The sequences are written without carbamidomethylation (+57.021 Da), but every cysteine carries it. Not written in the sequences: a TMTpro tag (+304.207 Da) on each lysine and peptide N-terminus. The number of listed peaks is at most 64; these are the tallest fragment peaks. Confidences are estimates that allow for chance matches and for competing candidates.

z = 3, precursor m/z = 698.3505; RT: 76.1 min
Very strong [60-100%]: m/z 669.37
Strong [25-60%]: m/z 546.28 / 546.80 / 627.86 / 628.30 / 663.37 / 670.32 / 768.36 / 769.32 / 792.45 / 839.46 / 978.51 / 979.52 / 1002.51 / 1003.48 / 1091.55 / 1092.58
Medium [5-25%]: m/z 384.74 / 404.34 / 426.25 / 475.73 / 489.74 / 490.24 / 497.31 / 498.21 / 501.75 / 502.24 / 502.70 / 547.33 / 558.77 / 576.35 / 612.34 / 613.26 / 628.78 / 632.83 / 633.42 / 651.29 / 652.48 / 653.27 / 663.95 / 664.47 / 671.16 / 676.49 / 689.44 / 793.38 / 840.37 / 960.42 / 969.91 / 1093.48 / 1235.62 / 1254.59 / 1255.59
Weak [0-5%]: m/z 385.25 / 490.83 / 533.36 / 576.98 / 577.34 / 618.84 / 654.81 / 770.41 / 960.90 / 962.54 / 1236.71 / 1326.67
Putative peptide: VEGSDWLYAVGDANHR
Assignment confidence: 99%
Mods: only the fixed ones
Formula: C86[13C]7H138N24[15N]2O29
Precursor error: -0.1 ppm
Share of listed intensity explained: 64%
Bond coverage: 11 of 15
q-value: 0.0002
Protein's organism: Streptomyces formicae
Precursor neutral mass: 2092.030 Da
Identified fragments: 384.74 [y7^2], 404.34 [b1], 426.25 [y3], 489.74 [b6^2], 497.31 [y4], 498.21 [y4+i], 501.75 [y9^2], 533.36 [b2], 612.34 [y5], 613.26 [y5+i], 618.84 [b8-18^2], 628.30 [b8^2], 663.37 [b9^2], 669.37 [y6], 670.32 [y6+i], 768.36 [y7], 792.45 [b5], 793.38 [b5+i], 839.46 [y8], 840.37 [y8+i], 960.42 [b15^2 or b6-18], 978.51 [b6], 979.52 [b6+i], 1002.51 [y9], 1003.48 [y9+i], 1091.55 [b7], 1092.58 [b7+i], 1254.59 [b8], 1255.59 [b8+i]

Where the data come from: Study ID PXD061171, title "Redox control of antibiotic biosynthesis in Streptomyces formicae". Sample species: Streptomyces formicae. Peptides were generated by digestion with trypsin. Spectra were acquired by CID fragmentation; the instrument was Orbitrap Eclipse. Expect fragment mass errors of up to 0.5 m/z.